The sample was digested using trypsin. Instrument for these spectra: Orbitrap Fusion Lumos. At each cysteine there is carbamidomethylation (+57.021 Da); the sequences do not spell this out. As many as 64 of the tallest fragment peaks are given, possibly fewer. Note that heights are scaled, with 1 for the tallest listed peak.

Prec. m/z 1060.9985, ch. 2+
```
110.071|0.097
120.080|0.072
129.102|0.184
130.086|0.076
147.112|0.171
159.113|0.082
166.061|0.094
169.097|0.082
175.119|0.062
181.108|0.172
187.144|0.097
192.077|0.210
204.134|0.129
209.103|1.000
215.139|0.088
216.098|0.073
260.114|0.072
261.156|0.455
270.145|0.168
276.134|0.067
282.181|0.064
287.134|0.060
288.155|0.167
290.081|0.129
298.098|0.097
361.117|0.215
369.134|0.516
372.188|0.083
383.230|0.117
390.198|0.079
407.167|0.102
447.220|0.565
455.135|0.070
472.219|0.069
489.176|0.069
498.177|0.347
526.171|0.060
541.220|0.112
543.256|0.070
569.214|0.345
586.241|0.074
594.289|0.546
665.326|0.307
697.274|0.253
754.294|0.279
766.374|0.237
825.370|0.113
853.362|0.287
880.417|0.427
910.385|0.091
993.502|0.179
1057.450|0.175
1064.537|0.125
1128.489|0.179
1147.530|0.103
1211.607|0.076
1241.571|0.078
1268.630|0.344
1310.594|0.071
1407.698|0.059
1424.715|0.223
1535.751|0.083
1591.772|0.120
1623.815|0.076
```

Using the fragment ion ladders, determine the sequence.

Taking the precursor at m/z 1060.9985 with its charge of 2+, we get a neutral mass of 2119.982 Da.

y series, C-terminal end first, starting from the mass of water plus a proton (19.018):
y1 147.112: +128.094 = K
y2 204.134: +57.022 = G
y3 261.156: +57.022 = G
y4 390.198: +129.042 = E
y5 447.220: +57.022 = G
y6 594.289: +147.069 = F
y7 665.326: +71.037 = A
y8 766.374: +101.048 = T
y9 880.417: +114.043 = N
y10 993.502: +113.085 = L/I
y11 1064.537: +71.035 = A
y12 1211.607: +147.070 = F
y13 1268.630: +57.023 = G
y ion 1424.715: +156.085 = a gap that fits R, or G + V (order open)
y ion 1623.815: +199.100 = a gap that fits A + Q (order open)
From: last y ion; to: whole peptide (MH+); difference: 497.17 = residues left unassigned

Stepping through the b ions from the N-terminus, beginning from a proton (1.007):
b2 209.103: +208.096 = a gap that fits A + H (order open)
b3 369.134: +160.031 = C(+57.02)
b4 498.177: +129.043 = E
b5 569.214: +71.037 = A
b6 697.274: +128.060 = Q
b7 754.294: +57.020 = G
b8 853.362: +99.068 = V
b9 910.385: +57.023 = G
b10 1057.450: +147.065 = F
b11 1128.489: +71.039 = A
b12 1241.571: +113.082 = L/I

Sequence with mass gaps: <gap 208.096>CEAQGVGFALNTAFGEGGK. L stands for leucine or isoleucine, which have the same mass.

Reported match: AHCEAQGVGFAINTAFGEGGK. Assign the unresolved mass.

208.096 = AH (calculated 208.096)
Peptide mass: 2119.975 Da (calculated).

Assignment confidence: near certain
Fragment annotation:
147.112  y1
204.134  y2
261.156  y3
390.198  y4
447.220  y5
594.289  y6
665.326  y7
766.374  y8
880.417  y9
993.502  y10
1064.537  y11
1211.607  y12
1268.630  y13
1424.715  y15
1623.815  y17
209.103  b2
369.134  b3
498.177  b4
569.214  b5
697.274  b6
754.294  b7
853.362  b8
910.385  b9
1057.450  b10
1128.489  b11
1241.571  b12
129.102  y1-H2O
130.086  y1-NH3
372.188  y4-H2O
1407.698  y15-NH3
1535.751  y16-NH3
181.108  a2
541.220  a5
825.370  a8
216.098  internal NT
276.134  internal GFA
287.134  internal NTA
290.081  internal CE
298.098  internal HC
361.117  internal CEA
489.176  internal CEAQ
110.071  immonium H
120.080  immonium F